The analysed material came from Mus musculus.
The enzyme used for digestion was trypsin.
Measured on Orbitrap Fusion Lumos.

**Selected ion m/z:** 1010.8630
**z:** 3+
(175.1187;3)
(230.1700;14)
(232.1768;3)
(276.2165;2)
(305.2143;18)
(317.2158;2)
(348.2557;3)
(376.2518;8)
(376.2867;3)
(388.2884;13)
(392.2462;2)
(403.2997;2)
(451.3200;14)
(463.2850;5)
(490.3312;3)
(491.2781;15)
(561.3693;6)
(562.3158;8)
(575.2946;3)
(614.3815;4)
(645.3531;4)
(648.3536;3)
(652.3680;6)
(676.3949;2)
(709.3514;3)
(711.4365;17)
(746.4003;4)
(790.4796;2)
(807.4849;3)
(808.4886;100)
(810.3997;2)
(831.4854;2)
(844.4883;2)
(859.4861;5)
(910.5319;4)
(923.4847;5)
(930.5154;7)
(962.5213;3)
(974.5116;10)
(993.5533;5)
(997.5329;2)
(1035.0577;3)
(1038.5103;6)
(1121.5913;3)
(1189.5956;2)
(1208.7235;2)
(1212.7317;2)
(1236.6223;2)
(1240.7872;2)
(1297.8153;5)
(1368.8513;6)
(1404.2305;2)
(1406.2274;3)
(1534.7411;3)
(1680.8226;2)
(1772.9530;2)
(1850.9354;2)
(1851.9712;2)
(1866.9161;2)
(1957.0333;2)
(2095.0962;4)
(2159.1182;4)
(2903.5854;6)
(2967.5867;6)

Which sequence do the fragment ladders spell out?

The precursor is at m/z 1010.8630, its charge is 3+, and its neutral mass is 3029.567 Da.

y ladder (C-terminus first), start = water + proton (19.018):
y1 451.3200: +432.3022 = K(+304.21)
y2 614.3815: +163.0615 = Y
y3 711.4365: +97.0550 = P
y4 808.4886: +97.0521 = P
y5 1240.7872: +432.2986 = K(+304.21)
y6 1297.8153: +57.0281 = G
y7 1368.8513: +71.0360 = A
Step from the final y ion to the whole peptide (MH+): 1661.72 = unidentified residues

b ladder from the N-terminus, baseline proton = 1.007:
b1 376.2518: +375.2445 = A with the terminal +304.21
b2 491.2781: +115.0263 = D
b3 562.3158: +71.0377 = A
b4 709.3514: +147.0356 = M(+15.99)
b5 810.3997: +101.0483 = T
b6 923.4847: +113.0850 = L/I
b7 1038.5103: +115.0256 = D

b 1038.5103 plus y 1368.8513 differs from the neutral mass plus two protons by 624.22 = unidentified residues

Together the steps give (tmtpro)-ADAM(ox)TLD[624.22 Da]AGK(tmtpro)PPYK(tmtpro), with each open stretch written as its mass. I and L are not distinguished.

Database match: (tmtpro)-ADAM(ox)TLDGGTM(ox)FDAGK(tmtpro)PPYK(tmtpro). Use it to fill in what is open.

- GGTM(ox)FD: calculated 624.221, observed 624.22
The peptide's calculated mass is 3029.566 Da.

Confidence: near certain
What each peak is: 808.4886 is y4, 305.2143 is tag ion, 711.4365 is y3, 491.2781 is b2, 451.3200 is y1, 974.5116 is b7-64, 562.3158 is b3, 376.2518 is b1, 1368.8513 is y7, 1038.5103 is b7, 561.3693 is int AGK(tmtpro), 1297.8153 is y6, 463.2850 is a2, 923.4847 is b6, 859.4861 is b6-64, 746.4003 is b5-64, 614.3815 is y2, 645.3531 is b4-64, 348.2557 is a1, 709.3514 is b4, 490.3312 is int GK(tmtpro), 810.3997 is b5, 790.4796 is y4-18, 1189.5956 is b10-64, 1240.7872 is y5, 676.3949 is int DAGK(tmtpro)